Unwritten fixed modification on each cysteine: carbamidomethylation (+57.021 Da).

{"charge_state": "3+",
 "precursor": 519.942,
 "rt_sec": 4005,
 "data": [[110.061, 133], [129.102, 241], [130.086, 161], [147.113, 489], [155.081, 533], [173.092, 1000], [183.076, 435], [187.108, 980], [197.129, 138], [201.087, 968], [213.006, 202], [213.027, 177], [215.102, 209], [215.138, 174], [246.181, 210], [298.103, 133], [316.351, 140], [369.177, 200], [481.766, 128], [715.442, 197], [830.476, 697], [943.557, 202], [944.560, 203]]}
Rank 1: EADVAEIDALREVK
Certainty: 90%
Competing matches: none in contention
Calculated monoisotopic mass: 1556.8046 Da; Matched intensity: 77%; Measured neutral mass: 1556.804 Da; Residues the ladder does not order: E1-A2, D3-E6, A9-E12
Fragment annotation: 173.092 a2, 187.108 int(DV-CO), 201.087 b2, 830.476 y7, 147.113 y1, 183.076 b2-H2O, 129.102 y1-H2O, 246.181 y2, 215.102 int(DV), 944.560 y8 M+1, 943.557 y8, 715.442 y6, 130.086 y1-NH3, 298.103 b3-H2O

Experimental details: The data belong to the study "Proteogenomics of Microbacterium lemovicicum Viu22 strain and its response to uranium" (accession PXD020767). In terms of species, the sample is from Microbacterium sp. LEw-1055. The sample: strain: Viu22. Protease: trypsin. Data were collected on Q Exactive HF.